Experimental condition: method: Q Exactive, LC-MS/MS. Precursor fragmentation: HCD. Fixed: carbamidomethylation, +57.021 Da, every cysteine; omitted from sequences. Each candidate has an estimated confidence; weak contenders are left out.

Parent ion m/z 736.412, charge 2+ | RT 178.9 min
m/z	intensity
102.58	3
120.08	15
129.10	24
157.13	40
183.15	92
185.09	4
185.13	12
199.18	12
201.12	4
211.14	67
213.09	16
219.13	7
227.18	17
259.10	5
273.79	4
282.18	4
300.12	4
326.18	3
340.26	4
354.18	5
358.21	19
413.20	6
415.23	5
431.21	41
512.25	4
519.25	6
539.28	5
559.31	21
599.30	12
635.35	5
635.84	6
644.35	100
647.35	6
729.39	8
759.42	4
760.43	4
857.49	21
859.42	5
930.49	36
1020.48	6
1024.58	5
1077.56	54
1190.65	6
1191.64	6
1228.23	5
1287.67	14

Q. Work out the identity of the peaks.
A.
120.08,immonium F
157.13,a2
183.15,int. IP-CO
185.09,int. PD-CO
185.13,b2
201.12,y2-H2O
211.14,int. IP
213.09,int. PD
219.13,y2
259.10,int. GNS
282.18,b3
300.12,int. PDS
358.21,int. PLF
413.20,y4-H2O
431.21,y4
539.28,y10²⁺
559.31,y5
635.35,y12-H2O²⁺
635.84,y12-NH3²⁺
644.35,y12²⁺
759.42,y7
930.49,y9
1024.58,b10-NH3
1077.56,y10
1190.65,y11
1287.67,y12

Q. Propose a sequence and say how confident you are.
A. AIPLFGNSLKPDSL (almost certain)

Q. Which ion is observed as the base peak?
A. The ion y12²⁺ gives the peak at m/z 644.35; it corresponds to the last 12 residues (PLFGNSLKPDSL), charge 2+.

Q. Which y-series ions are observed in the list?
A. y2, y4, y5, y7, y9, y10, y11 and y12.

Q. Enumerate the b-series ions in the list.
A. b2 and b3.